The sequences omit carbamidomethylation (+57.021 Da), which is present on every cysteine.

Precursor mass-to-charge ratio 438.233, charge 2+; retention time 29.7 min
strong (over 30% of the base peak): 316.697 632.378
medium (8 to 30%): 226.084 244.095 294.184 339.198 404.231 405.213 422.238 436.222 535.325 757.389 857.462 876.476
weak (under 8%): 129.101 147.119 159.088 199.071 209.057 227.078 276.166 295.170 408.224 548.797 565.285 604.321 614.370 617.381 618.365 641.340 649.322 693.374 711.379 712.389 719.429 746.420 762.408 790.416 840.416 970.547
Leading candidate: ENPLQFK, 99%
Modified residues: none; Molecular formula: C40H62N10O12; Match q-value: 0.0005; Neutral mass: 874.451 Da; Residues whose order the peaks leave open: F6-K7
Fragment matches:
294.184,y2
422.238,y3
535.325,y4
632.378,y5
316.697,y5++
746.420,y6
244.095,b2
129.101,y1-H2O
276.166,y2-H2O
404.231,y3-H2O
405.213,y3-NH3
226.084,b2-H2O
436.222,b4-H2O
339.198,PLQ internal

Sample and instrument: The digestion used trypsin.